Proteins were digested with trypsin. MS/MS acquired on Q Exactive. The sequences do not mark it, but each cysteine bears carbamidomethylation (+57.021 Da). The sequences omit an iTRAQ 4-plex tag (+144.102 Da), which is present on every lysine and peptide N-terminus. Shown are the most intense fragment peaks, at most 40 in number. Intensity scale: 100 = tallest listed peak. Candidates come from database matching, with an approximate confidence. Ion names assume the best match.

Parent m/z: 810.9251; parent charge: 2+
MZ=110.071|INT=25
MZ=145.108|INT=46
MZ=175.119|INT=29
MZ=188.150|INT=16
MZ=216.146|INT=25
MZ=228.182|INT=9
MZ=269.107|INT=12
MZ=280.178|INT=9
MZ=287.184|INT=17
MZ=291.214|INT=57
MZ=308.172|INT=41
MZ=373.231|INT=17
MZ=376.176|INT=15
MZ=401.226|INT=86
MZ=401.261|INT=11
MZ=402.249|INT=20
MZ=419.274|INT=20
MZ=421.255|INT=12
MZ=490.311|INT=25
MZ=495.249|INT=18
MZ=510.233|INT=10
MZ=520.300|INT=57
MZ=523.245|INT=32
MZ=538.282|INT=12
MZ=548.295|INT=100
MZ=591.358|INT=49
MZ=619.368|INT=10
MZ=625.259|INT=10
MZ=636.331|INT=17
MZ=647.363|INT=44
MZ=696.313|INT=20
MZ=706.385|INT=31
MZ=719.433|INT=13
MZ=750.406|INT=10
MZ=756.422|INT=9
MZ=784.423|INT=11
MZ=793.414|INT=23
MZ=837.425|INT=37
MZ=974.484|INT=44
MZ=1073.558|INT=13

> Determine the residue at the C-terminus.
K = lysine.

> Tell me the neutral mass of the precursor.
Mass (neutral) 1619.836 Da, computed as (m/z − 1.00728) × 2.

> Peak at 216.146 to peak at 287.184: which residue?
The spacing of 71.038 matches alanine (A), whose residue mass is 71.037.

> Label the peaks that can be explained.
- y1 +K, 291.21
- y2 +Q, 419.27
- y3 +A, 490.31
- y4 +T, 591.36
- y5 +D, 706.39
- y6 +M, 837.43
- y7 +H, 974.48
- y8 +V, 1073.56
- b1 +A, 216.15
- b2 +A, 287.18
- b3 +N, 401.23
- b4 +F, 548.30
- b5 +V, 647.36
- b6 +H, 784.42
- y2-H2O, 401.26
- y2-NH3, 402.25
- a1, 188.15
- a3, 373.23
- a4, 520.30
- a5, 619.37
- a6, 756.42
- internal HM, 269.11
- imm. H, 110.07
- tag ion, 145.11

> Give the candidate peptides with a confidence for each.
AANFVHMDTAQK (prob. 99%)

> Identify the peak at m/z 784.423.
What appears at m/z 784.423 is b6, namely the first 6 residues (AANFVH), charge 1+.

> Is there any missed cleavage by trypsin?
Zero.

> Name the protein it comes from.
Calcium/calmodulin-dependent protein kinase type IV (Camk4, P08414), residues 300 to 311.